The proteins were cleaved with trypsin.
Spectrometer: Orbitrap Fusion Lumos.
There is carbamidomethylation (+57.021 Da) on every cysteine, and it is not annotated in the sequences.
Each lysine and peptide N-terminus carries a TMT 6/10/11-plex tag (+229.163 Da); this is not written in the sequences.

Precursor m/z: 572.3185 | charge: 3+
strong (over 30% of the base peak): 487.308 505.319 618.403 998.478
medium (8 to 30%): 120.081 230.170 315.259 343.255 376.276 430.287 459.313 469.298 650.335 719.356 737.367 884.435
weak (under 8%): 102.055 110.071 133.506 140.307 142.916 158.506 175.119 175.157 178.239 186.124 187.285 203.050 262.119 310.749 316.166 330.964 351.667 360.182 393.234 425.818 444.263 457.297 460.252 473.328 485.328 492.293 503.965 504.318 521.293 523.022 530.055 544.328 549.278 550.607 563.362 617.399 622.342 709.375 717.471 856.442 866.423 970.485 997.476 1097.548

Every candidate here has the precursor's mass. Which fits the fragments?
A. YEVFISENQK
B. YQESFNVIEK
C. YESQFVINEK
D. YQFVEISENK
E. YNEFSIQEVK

B fits best.

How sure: 99%
Identified fragments: immonium E at 102.055; immonium F at 120.081; tag ion at 230.170; int(FN) at 262.119; y(1) at 376.276; b(1) at 393.234; y(2)-18 at 487.308; y(2) at 505.319; b(2) at 521.293; y(3) at 618.403; a(3) at 622.342; b(3) at 650.335; a(4) at 709.375; y(4) at 717.471; b(4)-18 at 719.356; b(4) at 737.367; a(5) at 856.442; b(5)-18 at 866.423; b(5) at 884.435; a(6) at 970.485; b(6) at 998.478; b(7) at 1097.548